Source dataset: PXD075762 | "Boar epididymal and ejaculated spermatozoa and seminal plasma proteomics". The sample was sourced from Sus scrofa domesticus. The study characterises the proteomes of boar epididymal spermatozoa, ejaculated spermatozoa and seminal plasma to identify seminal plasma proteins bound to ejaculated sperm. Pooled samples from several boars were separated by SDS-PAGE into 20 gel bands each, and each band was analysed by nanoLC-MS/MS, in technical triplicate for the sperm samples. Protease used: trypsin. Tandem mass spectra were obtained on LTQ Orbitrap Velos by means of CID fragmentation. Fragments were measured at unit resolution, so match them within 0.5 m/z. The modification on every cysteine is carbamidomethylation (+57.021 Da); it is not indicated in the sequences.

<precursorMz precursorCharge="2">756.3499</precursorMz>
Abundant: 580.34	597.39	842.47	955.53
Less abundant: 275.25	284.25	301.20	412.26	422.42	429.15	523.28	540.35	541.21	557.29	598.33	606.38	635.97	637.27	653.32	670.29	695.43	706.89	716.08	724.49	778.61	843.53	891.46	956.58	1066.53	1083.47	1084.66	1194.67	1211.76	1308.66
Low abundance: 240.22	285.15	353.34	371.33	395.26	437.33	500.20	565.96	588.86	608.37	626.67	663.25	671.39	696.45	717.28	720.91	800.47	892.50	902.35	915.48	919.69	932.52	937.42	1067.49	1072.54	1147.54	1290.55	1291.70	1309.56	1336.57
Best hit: WNQQIM[+15.9949]DGTFAGK 0.99
Modified residues: oxidation on M6
Theoretical neutral mass: 1510.6875 Da
Mass error: -1.5 ppm
Bond coverage: 10 of 12
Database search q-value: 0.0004
Protein match: Cytochrome c oxidase subunit (COX6B2, A0A8D0ZCX2)
Order not fixed by the main ion series: W1-N2, G12-K13
Assigned peaks:
m/z 275.25: y3
m/z 284.25: b2-NH3
m/z 301.20: b2
m/z 412.26: b3-NH3
m/z 422.42: y4
m/z 429.15: b3
m/z 523.28: y5
m/z 540.35: b4-NH3
m/z 557.29: b4
m/z 580.34: y6
m/z 597.39: y11-H2O 2+
m/z 606.38: y11 2+
m/z 653.32: b5-NH3
m/z 670.29: b5
m/z 695.43: y7
m/z 696.45: y7 M+1
m/z 800.47: b6-NH3
m/z 842.47: y8
m/z 843.53: y8 M+1
m/z 915.48: b7-NH3
m/z 932.52: b7
m/z 937.42: y9-H2O
m/z 955.53: y9
m/z 956.58: y9 M+1
m/z 1066.53: y10-NH3
m/z 1067.49: y10-NH3 M+1
m/z 1072.54: b9-H2O
m/z 1083.47: y10
m/z 1084.66: y10 M+1
m/z 1211.76: y11
m/z 1290.55: b11-H2O
m/z 1308.66: b11
m/z 1309.56: b11 M+1